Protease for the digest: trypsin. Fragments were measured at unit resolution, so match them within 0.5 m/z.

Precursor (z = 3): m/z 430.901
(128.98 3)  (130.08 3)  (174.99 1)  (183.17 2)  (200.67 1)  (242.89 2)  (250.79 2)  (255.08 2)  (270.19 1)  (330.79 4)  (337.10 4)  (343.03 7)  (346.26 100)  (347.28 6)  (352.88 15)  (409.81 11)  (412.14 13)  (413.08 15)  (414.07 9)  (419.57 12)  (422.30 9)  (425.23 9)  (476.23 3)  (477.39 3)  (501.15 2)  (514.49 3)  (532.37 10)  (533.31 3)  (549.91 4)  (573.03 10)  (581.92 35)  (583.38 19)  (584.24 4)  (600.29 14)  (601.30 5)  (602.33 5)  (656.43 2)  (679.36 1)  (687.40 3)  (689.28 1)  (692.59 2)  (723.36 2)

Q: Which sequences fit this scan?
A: KVEQDSKETVK
Reliability: confident

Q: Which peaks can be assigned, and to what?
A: 346.26 y6^2+, 425.23 prec-H2O^3+, 476.23 y4, 532.37 y9^2+, 573.03 b10^2+ or y10-H2O^2+, 581.92 y10^2+, 600.29 b5, 601.30 b5 isotope, 687.40 b6

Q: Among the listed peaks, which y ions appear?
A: y4, y6, y9 and y10.

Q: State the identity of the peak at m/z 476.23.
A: The peak at m/z 476.23 belongs to y4, i.e. the last 4 residues (ETVK), charge 1+.